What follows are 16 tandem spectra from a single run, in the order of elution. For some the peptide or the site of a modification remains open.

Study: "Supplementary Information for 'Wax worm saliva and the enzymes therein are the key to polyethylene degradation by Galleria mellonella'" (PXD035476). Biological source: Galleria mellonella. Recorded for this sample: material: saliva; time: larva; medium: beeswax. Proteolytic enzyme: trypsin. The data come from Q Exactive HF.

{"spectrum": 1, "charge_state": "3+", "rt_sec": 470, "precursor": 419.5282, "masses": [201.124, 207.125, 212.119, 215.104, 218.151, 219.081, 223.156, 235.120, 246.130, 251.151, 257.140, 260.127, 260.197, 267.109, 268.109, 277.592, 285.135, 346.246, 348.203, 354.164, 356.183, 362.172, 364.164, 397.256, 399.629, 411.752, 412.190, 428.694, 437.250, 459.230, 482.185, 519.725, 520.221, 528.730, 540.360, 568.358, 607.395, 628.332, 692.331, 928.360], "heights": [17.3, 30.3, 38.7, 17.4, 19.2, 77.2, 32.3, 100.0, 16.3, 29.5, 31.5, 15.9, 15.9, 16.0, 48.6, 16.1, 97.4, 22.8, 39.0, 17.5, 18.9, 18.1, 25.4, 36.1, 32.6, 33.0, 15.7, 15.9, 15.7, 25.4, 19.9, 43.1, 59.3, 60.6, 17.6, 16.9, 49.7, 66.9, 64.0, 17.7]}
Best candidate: SIAEDEDIKAK + a calcium ion in place of two protons (+37.947 Da) (site open), 0.40
Fragment annotation:
218.151	y_2
346.246	y_3
428.694	y_7²⁺
528.730	y_9²⁺
201.124	b_2
520.221	b_9²⁺
519.725	y_9-H2O²⁺

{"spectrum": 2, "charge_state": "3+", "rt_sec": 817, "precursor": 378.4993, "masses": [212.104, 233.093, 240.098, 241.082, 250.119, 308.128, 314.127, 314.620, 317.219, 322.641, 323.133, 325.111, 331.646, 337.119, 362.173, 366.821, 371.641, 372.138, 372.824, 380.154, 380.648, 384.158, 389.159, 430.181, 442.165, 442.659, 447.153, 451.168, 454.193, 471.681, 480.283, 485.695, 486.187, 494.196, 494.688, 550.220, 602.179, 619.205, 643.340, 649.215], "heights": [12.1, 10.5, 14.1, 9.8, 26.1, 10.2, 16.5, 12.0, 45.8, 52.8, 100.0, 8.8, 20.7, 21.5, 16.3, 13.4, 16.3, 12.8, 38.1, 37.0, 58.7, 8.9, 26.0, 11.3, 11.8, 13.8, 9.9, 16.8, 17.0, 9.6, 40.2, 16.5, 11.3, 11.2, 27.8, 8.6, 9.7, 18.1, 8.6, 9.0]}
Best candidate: not identified

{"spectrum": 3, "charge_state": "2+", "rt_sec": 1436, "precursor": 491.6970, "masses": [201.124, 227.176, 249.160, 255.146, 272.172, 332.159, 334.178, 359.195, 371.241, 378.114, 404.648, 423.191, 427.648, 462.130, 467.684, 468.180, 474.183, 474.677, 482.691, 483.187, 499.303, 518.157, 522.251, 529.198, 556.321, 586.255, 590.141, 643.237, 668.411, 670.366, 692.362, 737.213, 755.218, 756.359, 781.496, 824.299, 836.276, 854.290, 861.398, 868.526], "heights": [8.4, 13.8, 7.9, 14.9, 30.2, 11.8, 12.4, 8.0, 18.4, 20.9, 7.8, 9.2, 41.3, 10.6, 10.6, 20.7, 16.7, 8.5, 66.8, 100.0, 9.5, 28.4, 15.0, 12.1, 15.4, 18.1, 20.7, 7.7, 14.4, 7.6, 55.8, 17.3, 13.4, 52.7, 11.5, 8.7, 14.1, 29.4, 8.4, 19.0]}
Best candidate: SAYDDFVK + a calcium ion in place of two protons (+37.947 Da) (site open), 0.45
Fragment annotation:
824.299	y_6
590.141	b_5
737.213	b_6
836.276	b_7
529.198	y_4-NH3
643.237	y_5-H2O
482.691	p-H2O²⁺
483.187	p-NH3²⁺

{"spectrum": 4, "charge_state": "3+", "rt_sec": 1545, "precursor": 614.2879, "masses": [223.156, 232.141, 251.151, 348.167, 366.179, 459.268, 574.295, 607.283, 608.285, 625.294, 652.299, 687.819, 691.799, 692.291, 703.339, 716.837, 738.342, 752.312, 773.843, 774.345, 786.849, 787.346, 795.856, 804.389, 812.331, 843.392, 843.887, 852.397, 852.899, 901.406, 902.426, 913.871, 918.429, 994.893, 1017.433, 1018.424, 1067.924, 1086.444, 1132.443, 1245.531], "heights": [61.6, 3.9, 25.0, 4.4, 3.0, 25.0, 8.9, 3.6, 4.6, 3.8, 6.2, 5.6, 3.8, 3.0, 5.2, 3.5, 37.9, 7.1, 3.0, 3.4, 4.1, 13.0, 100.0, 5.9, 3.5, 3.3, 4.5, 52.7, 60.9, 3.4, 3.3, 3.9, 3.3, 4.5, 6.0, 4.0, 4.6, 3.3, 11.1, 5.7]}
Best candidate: unassigned

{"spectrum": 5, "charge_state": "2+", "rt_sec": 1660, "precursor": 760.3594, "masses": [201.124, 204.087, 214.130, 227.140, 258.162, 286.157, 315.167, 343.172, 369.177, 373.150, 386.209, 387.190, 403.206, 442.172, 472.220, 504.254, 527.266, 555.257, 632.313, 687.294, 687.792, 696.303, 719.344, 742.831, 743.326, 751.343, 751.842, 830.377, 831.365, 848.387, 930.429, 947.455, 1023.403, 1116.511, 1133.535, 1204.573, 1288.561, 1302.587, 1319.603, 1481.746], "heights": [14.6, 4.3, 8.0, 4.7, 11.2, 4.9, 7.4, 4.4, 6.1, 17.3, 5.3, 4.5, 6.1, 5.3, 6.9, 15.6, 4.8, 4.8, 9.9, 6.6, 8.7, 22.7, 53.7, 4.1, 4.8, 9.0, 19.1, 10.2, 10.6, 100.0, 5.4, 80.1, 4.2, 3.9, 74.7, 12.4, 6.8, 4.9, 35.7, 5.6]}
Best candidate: SIN[Deamidated]AWVESQTNNR, 0.98
Modifications: deamidation on N3
Calculated monoisotopic mass: 1518.7063 Da
Backbone bonds with an ion: 9 of 12
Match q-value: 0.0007
Fragment annotation:
403.206	y_3
504.254	y_4
632.313	y_5
719.344	y_6
848.387	y_7
947.455	y_8
1133.535	y_9
1204.573	y_10
1319.603	y_11
201.124	b_2
387.190	b_4
830.377	y_7-H2O
831.365	y_7-NH3
930.429	y_8-NH3
1116.511	y_9-NH3
369.177	b_4-H2O
555.257	b_5-H2O
751.842	p-NH3²⁺
258.162	internal WV-CO
286.157	internal WV
373.150	internal N[Deamidated]AW
472.220	internal N[Deamidated]AWV

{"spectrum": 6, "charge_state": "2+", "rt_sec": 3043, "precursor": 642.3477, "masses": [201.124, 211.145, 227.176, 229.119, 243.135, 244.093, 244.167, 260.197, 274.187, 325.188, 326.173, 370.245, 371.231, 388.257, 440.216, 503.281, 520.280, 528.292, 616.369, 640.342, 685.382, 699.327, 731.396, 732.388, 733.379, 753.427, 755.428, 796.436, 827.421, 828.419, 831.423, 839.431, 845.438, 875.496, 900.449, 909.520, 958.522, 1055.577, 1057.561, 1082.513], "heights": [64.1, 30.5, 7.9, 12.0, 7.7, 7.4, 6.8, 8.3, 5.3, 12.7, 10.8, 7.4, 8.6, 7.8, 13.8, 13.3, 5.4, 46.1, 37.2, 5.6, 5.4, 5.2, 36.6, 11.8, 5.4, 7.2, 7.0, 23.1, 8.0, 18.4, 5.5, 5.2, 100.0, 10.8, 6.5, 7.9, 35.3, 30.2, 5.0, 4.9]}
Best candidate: DLPINN[Deamidated]LDQLK, 0.98
Modifications: deamidation on N6
Calculated monoisotopic mass: 1282.6769 Da
Backbone bonds with an ion: 8 of 10
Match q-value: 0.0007
Fragment annotation:
260.197	y_2
388.257	y_3
503.281	y_4
616.369	y_5
731.396	y_6
845.438	y_7
958.522	y_8
1055.577	y_9
528.292	y_9²⁺
229.119	b_2
326.173	b_3
370.245	y_3-H2O
371.231	y_3-NH3
827.421	y_7-H2O
828.419	y_7-NH3
201.124	a_2
211.145	internal LP
244.093	internal DQ
325.188	internal PIN
440.216	internal PINN[Deamidated]

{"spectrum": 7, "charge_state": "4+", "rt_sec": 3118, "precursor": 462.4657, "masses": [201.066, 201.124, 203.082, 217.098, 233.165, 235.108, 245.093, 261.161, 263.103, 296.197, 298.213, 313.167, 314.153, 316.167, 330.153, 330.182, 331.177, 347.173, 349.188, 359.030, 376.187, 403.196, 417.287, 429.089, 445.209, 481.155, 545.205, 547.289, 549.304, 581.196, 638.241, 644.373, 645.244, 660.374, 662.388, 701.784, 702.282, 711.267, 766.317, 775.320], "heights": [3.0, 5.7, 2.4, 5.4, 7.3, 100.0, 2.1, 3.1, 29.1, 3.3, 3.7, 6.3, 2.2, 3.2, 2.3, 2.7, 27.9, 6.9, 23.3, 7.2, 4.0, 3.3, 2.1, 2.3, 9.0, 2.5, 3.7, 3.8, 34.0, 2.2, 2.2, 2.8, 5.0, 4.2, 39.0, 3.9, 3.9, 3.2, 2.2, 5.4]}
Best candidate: IALFIAEGGPEC[Carbamidomethyl]FQEK and a calcium ion in place of two protons (+37.947 Da), position not fixed by the fragments, 0.40
Fragment annotation:
545.205	y_9²⁺
645.244	y_11²⁺
701.784	y_12²⁺
775.320	y_13²⁺
298.213	b_3
766.317	y_13-H2O²⁺
702.282	y_12²⁺ 13C

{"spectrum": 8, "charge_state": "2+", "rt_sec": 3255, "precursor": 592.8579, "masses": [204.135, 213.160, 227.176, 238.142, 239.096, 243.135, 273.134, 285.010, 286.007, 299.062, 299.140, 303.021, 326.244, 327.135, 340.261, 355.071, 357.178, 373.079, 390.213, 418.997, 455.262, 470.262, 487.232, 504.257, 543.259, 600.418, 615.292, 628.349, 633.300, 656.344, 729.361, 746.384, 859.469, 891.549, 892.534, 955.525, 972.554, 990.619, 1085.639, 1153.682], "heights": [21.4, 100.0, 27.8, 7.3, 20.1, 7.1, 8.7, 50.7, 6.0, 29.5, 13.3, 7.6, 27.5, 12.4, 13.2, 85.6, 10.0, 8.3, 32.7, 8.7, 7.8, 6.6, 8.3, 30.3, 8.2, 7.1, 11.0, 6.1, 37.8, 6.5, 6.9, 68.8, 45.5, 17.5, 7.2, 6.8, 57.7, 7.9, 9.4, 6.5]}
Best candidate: no reliable match

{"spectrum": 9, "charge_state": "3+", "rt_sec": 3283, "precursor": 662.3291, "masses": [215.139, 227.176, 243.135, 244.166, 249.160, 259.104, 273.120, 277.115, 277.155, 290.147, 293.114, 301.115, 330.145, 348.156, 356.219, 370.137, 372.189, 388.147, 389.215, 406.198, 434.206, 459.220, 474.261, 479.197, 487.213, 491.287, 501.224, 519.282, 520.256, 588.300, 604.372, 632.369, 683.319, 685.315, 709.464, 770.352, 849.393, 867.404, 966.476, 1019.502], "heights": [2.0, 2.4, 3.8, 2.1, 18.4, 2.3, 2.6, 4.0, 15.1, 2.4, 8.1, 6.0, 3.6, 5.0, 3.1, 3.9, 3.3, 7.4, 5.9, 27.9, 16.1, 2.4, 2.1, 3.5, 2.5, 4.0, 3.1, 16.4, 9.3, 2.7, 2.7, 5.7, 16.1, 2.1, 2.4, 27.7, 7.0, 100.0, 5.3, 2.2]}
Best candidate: IYELLSN[Deamidated]GQVPSYMVDR, 0.90
Modifications: deamidation on N7
Calculated monoisotopic mass: 1983.9612 Da
Backbone bonds with an ion: 11 of 16
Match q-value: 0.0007
Fragment annotation:
290.147	y_2
389.215	y_3
520.256	y_4
683.319	y_5
770.352	y_6
867.404	y_7
434.206	y_7²⁺
966.476	y_8
277.155	b_2
406.198	b_3
519.282	b_4
632.369	b_5
1019.502	b_9
273.120	y_2-NH3
372.189	y_3-NH3
849.393	y_7-H2O
249.160	a_2
491.287	a_4
604.372	a_5
215.139	internal EL-CO
227.176	internal LL
243.135	internal EL
293.114	internal YE
301.115	internal N[Deamidated]GQ
330.145	internal PSY-H2O
348.156	internal PSY
356.219	internal ELL
388.147	internal SN[Deamidated]GQ
479.197	internal PSYM

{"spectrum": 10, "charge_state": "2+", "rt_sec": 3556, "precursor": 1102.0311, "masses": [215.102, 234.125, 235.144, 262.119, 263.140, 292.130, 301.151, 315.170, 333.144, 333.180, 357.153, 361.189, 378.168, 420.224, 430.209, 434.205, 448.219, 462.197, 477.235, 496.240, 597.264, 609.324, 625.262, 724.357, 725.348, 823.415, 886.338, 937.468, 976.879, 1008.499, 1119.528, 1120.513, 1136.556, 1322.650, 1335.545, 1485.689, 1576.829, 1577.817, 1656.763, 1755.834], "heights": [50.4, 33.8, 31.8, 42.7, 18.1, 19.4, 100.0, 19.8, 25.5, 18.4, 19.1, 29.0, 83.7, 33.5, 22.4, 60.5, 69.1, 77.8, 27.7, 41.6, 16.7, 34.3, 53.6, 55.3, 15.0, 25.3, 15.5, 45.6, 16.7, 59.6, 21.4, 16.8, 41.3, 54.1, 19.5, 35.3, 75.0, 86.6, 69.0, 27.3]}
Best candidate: SVNFVGNYWQANVDLYE[Carbamidomethyl]K, 0.70; or SVNFVGNYWQANVDLYEK[Carbamidomethyl], 0.05
The doubt is over which residue is modified.
Fragment annotation (first sequence):
333.180	y_2
496.240	y_3
609.324	y_4
724.357	y_5
823.415	y_6
937.468	y_7
1008.499	y_8
1136.556	y_9
1322.650	y_10
1485.689	y_11
1656.763	y_13
1755.834	y_14
301.151	b_3
448.219	b_4
315.170	y_2-H2O
1119.528	y_9-NH3
430.209	b_4-H2O
420.224	a_4
215.102	internal VD
234.125	internal NF-CO
262.119	internal NF
361.189	internal VNF
434.205	internal VGNY

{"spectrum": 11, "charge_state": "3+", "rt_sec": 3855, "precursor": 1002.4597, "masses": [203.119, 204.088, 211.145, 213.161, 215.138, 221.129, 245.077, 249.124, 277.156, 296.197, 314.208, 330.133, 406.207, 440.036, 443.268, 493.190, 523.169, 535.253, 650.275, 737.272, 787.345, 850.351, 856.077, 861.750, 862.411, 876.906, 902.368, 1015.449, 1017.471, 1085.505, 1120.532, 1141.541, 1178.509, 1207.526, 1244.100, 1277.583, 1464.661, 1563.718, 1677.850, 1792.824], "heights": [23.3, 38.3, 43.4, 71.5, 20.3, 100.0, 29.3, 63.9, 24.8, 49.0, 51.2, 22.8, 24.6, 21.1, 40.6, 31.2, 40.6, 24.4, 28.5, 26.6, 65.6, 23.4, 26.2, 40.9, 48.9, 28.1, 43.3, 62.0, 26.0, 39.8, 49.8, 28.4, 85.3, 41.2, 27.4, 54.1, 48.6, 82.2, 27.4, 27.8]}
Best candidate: LVTFMDEYDVDITN[Deamidated]AVYLDHDEMQK, 0.40; or LVTFMDEYDVDITNAVYLDHDEMQK isolated at M+1, 0.10
Either deamidation, or the instrument picked a heavier isotope.
Fragment annotation (first sequence):
406.207	y_3
535.253	y_4
650.275	y_5
787.345	y_6
902.368	y_7
1015.449	y_8
1178.509	y_9
1277.583	y_10
1792.824	y_15
1085.505	y_18²⁺
1207.526	y_20²⁺
213.161	b_2
314.208	b_3
296.197	b_3-H2O
443.268	b_4-H2O
215.138	internal IT
221.129	internal TF-CO
245.077	internal DE
249.124	internal TF
277.156	internal YL
493.190	internal YDVD
523.169	internal DEYD

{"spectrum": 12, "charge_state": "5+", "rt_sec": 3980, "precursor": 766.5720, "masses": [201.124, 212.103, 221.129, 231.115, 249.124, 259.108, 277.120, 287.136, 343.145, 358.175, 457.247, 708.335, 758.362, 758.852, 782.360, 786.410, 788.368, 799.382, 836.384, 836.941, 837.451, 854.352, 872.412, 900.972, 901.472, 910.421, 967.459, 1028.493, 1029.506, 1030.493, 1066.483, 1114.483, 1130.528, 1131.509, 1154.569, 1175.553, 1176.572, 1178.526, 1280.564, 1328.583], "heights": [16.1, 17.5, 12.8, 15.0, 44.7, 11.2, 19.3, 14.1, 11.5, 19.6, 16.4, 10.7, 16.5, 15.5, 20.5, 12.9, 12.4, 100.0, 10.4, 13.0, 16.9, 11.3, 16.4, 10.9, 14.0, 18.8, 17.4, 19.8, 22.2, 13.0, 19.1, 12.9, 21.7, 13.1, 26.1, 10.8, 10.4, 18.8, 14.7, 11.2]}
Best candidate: EFVVDNKPFGYPFDRPVTESYYFTQPNMYFK isolated at M+3, 0.55
Fragment annotation:
457.247	y_3
799.382	y_6
1028.493	y_8
1175.553	y_9
277.120	b_2
782.360	y_6-NH3
910.421	y_7-NH3
259.108	b_2-H2O
358.175	b_3-H2O
249.124	a_2
201.124	internal VT
212.103	internal PN
343.145	internal PNM

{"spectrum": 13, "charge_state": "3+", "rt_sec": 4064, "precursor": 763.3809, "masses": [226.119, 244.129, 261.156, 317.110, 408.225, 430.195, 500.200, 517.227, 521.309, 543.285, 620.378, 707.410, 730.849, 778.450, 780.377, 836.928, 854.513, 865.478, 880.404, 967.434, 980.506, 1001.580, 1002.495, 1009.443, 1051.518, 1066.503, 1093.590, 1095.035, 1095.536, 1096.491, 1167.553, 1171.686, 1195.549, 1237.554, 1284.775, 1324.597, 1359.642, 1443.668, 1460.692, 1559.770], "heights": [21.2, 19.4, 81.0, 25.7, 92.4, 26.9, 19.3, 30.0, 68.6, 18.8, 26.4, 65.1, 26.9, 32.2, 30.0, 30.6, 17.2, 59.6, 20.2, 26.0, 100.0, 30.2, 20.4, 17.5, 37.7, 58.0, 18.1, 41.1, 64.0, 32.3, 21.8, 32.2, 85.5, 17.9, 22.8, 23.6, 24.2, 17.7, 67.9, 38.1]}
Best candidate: VSSDNLLVTDEIDSASVLFNK + a sodium ion in place of a proton (+21.982 Da) (site open), 0.90
Fragment annotation:
261.156	y_2
408.225	y_3
521.309	y_4
620.378	y_5
707.410	y_6
778.450	y_7
865.478	y_8
980.506	y_9
1093.590	y_10
1359.642	y_12
1460.692	y_13
730.849	y_13²⁺
1559.770	y_14
780.377	y_14²⁺
836.928	y_15²⁺
1051.518	y_19²⁺
1095.035	y_20²⁺
1195.549	b_11
244.129	y_2-NH3
1443.668	y_13-NH3
1167.553	a_11
317.110	internal SDN
430.195	internal SDNL
1095.536	y_20²⁺ 13C

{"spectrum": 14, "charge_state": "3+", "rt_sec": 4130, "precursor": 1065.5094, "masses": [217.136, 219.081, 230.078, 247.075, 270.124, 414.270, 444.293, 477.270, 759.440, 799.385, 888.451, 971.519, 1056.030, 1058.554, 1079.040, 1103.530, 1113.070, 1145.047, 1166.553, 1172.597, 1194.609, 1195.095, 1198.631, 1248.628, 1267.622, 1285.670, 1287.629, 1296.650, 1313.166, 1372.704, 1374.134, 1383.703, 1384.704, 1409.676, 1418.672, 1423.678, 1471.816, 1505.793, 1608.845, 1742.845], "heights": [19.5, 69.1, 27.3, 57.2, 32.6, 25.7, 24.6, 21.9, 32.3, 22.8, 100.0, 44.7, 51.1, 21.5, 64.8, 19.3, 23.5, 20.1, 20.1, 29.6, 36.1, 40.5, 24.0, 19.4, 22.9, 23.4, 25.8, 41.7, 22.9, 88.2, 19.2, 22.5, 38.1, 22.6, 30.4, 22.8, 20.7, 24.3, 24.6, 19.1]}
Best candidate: DMIDQGFYITN[Deamidated]TGEHVSINSPDSIDVLGR, 0.40; or DMIDQGFYITNTGEHVSINSPDSIDVLGR isolated at M+1, 0.10
Either deamidation, or the instrument picked a heavier isotope.
Fragment annotation (first sequence):
444.293	y_4
759.440	y_7
971.519	y_9
1058.554	y_10
1172.597	y_11
1285.670	y_12
1372.704	y_13
1608.845	y_15
1113.070	y_21²⁺
1194.609	y_22²⁺
1296.650	y_24²⁺
247.075	b_2
1287.629	y_24-H2O²⁺
1409.676	y_26-NH3²⁺
219.081	a_2

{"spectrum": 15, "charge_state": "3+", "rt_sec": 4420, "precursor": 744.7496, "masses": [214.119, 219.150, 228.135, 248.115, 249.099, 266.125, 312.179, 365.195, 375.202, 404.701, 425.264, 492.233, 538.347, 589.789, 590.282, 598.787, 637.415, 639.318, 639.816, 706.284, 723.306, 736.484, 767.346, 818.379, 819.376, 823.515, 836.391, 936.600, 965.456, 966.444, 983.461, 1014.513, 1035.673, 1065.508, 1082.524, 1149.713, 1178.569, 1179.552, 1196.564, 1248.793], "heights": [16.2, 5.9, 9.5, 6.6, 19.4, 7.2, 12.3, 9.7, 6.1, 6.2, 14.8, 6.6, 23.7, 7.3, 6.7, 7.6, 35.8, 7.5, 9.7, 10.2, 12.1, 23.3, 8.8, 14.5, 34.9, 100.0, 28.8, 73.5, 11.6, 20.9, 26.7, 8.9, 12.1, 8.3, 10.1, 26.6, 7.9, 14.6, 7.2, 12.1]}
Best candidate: QHVN[Deamidated]ENLFVNVLSVVILHR isolated at M+1, 0.90
Modifications: deamidation on N4
Calculated monoisotopic mass: 2230.2222 Da
Backbone bonds with an ion: 14 of 18
Fragment annotation:
312.179	y_2
425.264	y_3
538.347	y_4
637.415	y_5
736.484	y_6
823.515	y_7
936.600	y_8
1035.673	y_9
1149.713	y_10
1248.793	y_11
266.125	b_2
365.195	b_3
723.306	b_6
836.391	b_7
983.461	b_8
492.233	b_8²⁺
1082.524	b_9
1196.564	b_10
598.787	b_10²⁺
248.115	b_2-H2O
249.099	b_2-NH3
706.284	b_6-NH3
818.379	b_7-H2O
965.456	b_8-H2O
1065.508	b_9-NH3
1178.569	b_10-H2O
1179.552	b_10-NH3
589.789	b_10-H2O²⁺
590.282	b_10-NH3²⁺
639.318	b_11-H2O²⁺
639.816	b_11-NH3²⁺
214.119	internal VN
228.135	internal NL
375.202	internal NLF
819.376	b_7-H2O 13C

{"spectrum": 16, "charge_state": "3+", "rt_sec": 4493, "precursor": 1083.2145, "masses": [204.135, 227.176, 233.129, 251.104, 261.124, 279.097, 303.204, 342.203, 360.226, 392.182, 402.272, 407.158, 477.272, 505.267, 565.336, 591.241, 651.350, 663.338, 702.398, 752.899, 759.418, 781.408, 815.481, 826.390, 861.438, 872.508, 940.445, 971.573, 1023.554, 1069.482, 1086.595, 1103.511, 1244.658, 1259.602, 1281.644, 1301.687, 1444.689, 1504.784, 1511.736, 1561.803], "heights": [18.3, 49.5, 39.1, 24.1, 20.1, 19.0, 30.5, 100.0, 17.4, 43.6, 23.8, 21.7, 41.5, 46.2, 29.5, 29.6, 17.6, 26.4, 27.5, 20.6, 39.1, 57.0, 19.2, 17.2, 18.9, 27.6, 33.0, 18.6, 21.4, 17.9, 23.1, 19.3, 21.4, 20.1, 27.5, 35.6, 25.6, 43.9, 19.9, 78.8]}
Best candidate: ILDYINEYKEYLEPYSQDVLH[Carbamidomethyl]YVGVK, 0.70
Fragment annotation:
303.204	y_3
402.272	y_4
565.336	y_5
759.418	y_6
872.508	y_7
971.573	y_8
1086.595	y_9
1301.687	y_11
651.350	y_11²⁺
1561.803	y_13
781.408	y_13²⁺
227.176	b_2
342.203	b_3
505.267	b_4
861.438	b_7
1281.644	b_10
477.272	a_4
233.129	internal PY-CO
251.104	internal YS
261.124	internal PY
279.097	internal DY
392.182	internal LDY
407.158	internal NEY
591.241	internal PYSQD